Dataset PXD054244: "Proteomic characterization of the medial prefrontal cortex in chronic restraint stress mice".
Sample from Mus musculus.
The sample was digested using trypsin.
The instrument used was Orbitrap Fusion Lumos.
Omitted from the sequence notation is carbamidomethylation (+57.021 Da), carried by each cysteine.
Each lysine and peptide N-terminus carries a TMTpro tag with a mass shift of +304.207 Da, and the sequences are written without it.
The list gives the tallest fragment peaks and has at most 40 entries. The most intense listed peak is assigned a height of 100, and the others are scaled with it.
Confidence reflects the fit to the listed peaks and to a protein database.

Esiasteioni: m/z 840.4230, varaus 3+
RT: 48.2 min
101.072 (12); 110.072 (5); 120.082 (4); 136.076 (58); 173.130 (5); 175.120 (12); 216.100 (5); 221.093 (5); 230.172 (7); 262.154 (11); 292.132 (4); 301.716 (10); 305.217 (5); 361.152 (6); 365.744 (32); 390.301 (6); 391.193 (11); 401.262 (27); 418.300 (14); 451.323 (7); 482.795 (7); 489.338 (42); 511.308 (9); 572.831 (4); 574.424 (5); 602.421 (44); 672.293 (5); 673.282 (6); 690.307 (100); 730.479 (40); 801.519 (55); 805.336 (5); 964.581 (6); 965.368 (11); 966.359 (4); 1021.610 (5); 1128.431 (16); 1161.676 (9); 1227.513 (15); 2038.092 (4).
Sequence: LAIQAYGASIVYCDPSDESR
Confidence in the match: 99%
Elemental formula: C103[13C]7H172N26[15N]2O37S
Precursor mass error: +5.4 ppm
Matched intensity: 76%
Backbone bonds with an ion: 14 of 19
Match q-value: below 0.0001
Protein: Serine racemase (Srr, Q9QZX7)
Protein positions: 116-135
Residues whose order the peaks leave open: A8-V11, P15-D17
Assigned peaks:
101.072	immonium Q
136.076	immonium Y
175.120	y1
216.100	internal-GAS
221.093	internal-YG
262.154	y2
292.132	internal-AYG
305.217	intact tag
390.301	a1
391.193	y3
418.300	b1
489.338	b2
574.424	a3
602.421	b3
672.293	y6-H2O
673.282	y6-NH3
690.307	y6
730.479	b4
801.519	b5
805.336	y7
964.581	b6
965.368	y8
1021.610	b7
1128.431	y9